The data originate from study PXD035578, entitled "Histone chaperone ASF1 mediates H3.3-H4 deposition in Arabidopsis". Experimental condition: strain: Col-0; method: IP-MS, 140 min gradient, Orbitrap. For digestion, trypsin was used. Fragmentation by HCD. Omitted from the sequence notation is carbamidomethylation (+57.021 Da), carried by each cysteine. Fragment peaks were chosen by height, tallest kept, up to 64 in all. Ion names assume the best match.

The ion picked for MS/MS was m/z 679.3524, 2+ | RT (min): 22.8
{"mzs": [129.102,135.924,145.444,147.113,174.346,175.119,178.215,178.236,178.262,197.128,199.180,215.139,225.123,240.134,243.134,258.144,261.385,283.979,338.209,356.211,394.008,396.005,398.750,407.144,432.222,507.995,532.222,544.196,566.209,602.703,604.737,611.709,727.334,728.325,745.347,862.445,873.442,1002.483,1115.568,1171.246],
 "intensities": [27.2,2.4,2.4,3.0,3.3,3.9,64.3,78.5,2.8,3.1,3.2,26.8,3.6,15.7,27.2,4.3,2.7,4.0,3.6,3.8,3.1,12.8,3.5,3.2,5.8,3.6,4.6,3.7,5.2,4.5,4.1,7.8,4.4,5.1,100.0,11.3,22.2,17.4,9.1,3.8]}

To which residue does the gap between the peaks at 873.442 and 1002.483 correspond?
The interval measures 129.041 and matches glutamate (E), residue mass 129.043.

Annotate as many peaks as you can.
y1 +R at 175.12, y3 +QE at 432.22, y6 +PSE at 745.35, y7 +K at 873.44, y8 +E at 1002.48, y9 +L at 1115.57, b2 +EL at 243.13, y6-H2O at 727.33, y6-NH3 at 728.33, b2-H2O at 225.12, b3-H2O at 338.21, a2 at 215.14, int EK-H2O at 240.13, int EK at 258.14

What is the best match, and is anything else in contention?
1. ELLEKPSEQER - 99%

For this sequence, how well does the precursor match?
Error in ppm: +1.3 (calculated m/z 679.3515).

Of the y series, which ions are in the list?
y1, y3, y6, y7, y8 and y9.

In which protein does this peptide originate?
Uncharacterized protein (AN1_LOCUS26684, A0A654GDQ8), residues 583 to 593 (not unique: other genes encoding it, 3).